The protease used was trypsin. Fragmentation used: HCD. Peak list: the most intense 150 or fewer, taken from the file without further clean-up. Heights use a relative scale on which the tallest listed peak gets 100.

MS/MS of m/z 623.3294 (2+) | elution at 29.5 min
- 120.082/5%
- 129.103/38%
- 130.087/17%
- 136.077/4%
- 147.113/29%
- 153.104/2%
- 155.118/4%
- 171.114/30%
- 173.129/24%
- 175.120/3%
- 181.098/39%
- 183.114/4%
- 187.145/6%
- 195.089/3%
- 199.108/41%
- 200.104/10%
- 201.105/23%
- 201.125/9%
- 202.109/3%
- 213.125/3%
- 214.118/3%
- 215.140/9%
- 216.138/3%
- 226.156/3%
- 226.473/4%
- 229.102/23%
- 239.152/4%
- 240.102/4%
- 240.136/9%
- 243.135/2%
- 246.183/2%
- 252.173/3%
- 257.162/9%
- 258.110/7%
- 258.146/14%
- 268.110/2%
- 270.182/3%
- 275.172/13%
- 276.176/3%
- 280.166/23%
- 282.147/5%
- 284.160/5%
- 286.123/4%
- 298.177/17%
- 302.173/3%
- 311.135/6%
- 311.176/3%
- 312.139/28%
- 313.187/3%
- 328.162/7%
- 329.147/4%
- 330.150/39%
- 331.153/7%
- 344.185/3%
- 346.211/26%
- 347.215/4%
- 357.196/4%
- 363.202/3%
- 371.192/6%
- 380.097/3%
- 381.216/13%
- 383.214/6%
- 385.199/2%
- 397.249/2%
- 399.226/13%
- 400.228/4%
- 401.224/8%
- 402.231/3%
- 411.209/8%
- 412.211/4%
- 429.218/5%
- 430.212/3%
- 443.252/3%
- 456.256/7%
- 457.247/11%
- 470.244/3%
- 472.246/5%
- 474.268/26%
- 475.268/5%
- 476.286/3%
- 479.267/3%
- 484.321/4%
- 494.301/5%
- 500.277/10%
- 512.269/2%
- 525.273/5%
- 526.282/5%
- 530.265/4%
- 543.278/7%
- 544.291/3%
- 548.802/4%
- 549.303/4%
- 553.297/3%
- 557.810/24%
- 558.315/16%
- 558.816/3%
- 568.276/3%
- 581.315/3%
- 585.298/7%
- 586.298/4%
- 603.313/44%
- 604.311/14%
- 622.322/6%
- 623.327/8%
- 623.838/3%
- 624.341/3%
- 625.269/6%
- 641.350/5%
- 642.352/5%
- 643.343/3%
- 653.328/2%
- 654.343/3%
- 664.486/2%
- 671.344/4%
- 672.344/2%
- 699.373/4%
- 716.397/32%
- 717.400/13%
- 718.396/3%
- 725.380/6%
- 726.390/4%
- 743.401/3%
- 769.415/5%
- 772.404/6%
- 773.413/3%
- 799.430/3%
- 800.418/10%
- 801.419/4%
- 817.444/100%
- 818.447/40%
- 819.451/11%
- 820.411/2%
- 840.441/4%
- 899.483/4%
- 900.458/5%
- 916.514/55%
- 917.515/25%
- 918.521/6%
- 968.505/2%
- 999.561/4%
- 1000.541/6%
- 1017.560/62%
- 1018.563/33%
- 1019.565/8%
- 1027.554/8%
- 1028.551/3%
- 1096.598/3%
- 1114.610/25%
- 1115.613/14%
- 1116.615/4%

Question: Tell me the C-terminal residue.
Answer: K, that is, lysine.

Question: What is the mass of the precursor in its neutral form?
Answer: 1244.644 Da; that is (m/z − 1.00728) times 2.

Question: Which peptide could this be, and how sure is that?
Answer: MPTVTIEQAQK - almost certain

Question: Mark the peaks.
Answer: {"129.103": "y1-H2O", "130.087": "y1-NH3", "147.113": "y1", "171.114": "internal PT-CO", "173.129": "internal TV-CO", "181.098": "internal PT-H2O", "183.114": "internal TV-H2O", "187.145": "internal TI-CO", "199.108": "internal PT", "200.104": "internal QA", "201.105": "a2", "201.125": "internal TV", "202.109": "a2 isotope", "215.140": "internal TI", "229.102": "b2", "243.135": "internal IE", "257.162": "y2-H2O", "258.110": "internal EQ", "258.146": "y2-NH3", "275.172": "y2", "276.176": "y2 isotope", "280.166": "internal PTV-H2O", "284.160": "internal TVT-H2O", "298.177": "internal PTV", "302.173": "internal TVT", "311.135": "internal EQA-H2O", "312.139": "b3-H2O", "328.162": "internal QAQ", "329.147": "internal EQA", "330.150": "b3", "331.153": "b3 isotope", "344.185": "internal TIE", "346.211": "y3", "347.215": "y3 isotope", "371.192": "internal IEQ", "399.226": "internal PTVT", "400.228": "internal PTVT isotope", "401.224": "a4", "402.231": "a4 isotope", "411.209": "b4-H2O", "412.211": "b4-H2O isotope", "429.218": "b4", "443.252": "internal VTIE", "456.256": "y4-H2O", "457.247": "y4-NH3", "474.268": "y4", "475.268": "y4 isotope", "500.277": "y9-H2O++", "530.265": "b5", "548.802": "y10-H2O++", "549.303": "y10-H2O++ isotope", "557.810": "y10++", "558.315": "y10++ isotope", "558.816": "y10++ 2nd isotope", "585.298": "y5-H2O", "586.298": "y5-H2O isotope", "603.313": "y5", "623.327": "prec++", "641.350": "internal PTVTIE", "643.343": "b6", "699.373": "y6-NH3", "716.397": "y6", "717.400": "y6 isotope", "772.404": "b7", "773.413": "b7 isotope", "799.430": "y7-H2O", "800.418": "y7-NH3", "801.419": "y7-NH3 isotope", "817.444": "y7", "818.447": "y7 isotope", "819.451": "y7 2nd isotope", "899.483": "y8-NH3", "900.458": "b8", "916.514": "y8", "917.515": "y8 isotope", "918.521": "y8 2nd isotope", "999.561": "y9-H2O", "1000.541": "y9-NH3", "1017.560": "y9", "1018.563": "y9 isotope", "1019.565": "y9 2nd isotope", "1096.598": "y10-H2O", "1114.610": "y10", "1115.613": "y10 isotope", "1116.615": "y10 2nd isotope"}

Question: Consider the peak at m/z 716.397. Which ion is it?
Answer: m/z 716.397 is y6: the last 6 residues (IEQAQK), charge 1+.

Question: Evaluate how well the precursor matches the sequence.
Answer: The theoretical m/z is 623.3290, which gives an error of +0.6 ppm.

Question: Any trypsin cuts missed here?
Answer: No site was missed.

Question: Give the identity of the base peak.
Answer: That's y7 at m/z 817.444, in other words the last 7 residues (TIEQAQK), charge 1+.